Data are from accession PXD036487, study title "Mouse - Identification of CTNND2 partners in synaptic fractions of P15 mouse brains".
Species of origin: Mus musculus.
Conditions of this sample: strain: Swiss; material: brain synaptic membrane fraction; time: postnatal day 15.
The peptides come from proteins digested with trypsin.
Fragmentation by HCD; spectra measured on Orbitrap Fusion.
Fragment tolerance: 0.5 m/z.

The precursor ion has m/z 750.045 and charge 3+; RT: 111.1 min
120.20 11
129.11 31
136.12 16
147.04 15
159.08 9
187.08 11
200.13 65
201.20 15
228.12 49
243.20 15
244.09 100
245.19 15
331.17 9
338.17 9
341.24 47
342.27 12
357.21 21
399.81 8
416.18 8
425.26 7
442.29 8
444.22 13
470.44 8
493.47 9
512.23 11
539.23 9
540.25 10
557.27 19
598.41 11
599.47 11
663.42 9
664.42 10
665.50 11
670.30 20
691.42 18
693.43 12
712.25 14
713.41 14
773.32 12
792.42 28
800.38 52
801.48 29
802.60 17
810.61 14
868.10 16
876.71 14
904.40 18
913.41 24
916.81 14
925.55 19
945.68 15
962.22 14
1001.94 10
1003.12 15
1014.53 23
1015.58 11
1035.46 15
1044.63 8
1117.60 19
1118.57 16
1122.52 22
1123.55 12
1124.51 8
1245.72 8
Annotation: 147.04 y1 | 244.09 y2 | 357.21 y3 | 598.41 y5 | 713.41 y6 | 800.38 y7 | 913.41 y8 | 1014.53 y9 | 1117.60 y10 | 1245.72 y11 | 904.40 y16++ | 228.12 b2 | 341.24 b3 | 442.29 b4 | 557.27 b5 | 670.30 b6 | 773.32 b7 | 1003.12 b18++ | 129.11 y1-H2O | 425.26 b4-NH3 | 539.23 b5-H2O | 540.25 b5-NH3 | 200.13 a2 | 801.48 y7 iso1 | 1015.58 y9 iso1 | 1118.57 y10 iso1
Peptide: NLITDICTEQCTLSDQLLPK, probability 0.99
Modifications: none; Molecular formula: C95H162N24O34S2; Theoretical neutral mass: 2247.1127 Da; Intensity explained: 57%; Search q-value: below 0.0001; Protein match: Nck-associated protein 1 (Nckap1, P28660); Residues: 612-631; Precursor neutral mass: 2247.113 Da; Order taken from the database: N1-L2, T8-E9, Q16-L17